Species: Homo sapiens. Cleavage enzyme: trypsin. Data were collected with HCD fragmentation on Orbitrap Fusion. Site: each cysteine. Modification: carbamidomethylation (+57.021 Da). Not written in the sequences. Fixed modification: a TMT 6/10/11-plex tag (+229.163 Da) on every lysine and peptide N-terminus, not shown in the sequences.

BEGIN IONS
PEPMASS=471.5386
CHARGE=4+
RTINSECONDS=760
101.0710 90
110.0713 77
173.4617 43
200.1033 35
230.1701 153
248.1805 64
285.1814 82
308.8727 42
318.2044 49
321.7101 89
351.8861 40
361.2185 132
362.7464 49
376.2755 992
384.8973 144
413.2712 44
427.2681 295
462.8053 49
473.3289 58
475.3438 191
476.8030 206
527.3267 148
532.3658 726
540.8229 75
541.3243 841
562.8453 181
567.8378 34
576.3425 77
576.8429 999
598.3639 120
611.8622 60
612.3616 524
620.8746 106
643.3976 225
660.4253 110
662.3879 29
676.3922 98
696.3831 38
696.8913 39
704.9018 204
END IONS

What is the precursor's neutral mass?
1882.125 Da, calculated as (m/z − 1.00728) × 4.

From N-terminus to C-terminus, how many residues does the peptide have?
Residue count: 11.

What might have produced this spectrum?
1. HKEVEAAQGVK	0.99

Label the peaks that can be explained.
101.0710 -> immonium Q; 110.0713 -> immonium H; 200.1033 -> internal-AQ; 230.1701 -> whole tag; 285.1814 -> b3^3; 318.2044 -> b4^3; 361.2185 -> b5^3; 362.7464 -> b2^2; 376.2755 -> y1; 384.8973 -> b6^3; 427.2681 -> b3^2; 475.3438 -> y2; 476.8030 -> b4^2; 532.3658 -> y3; 541.3243 -> b5^2; 567.8378 -> b6-18^2; 576.8429 -> b6^2; 612.3616 -> b7^2; 643.3976 -> y4-17; 660.4253 -> y4; 676.3922 -> b8^2; 696.3831 -> b9-17^2; 696.8913 -> b9-17^2 M+1; 704.9018 -> b9^2

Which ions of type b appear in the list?
b2, b3, b4, b5, b6, b7, b8 and b9.

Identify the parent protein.
Eukaryotic translation initiation factor 5B (EIF5B, O60841), residues 922 to 932.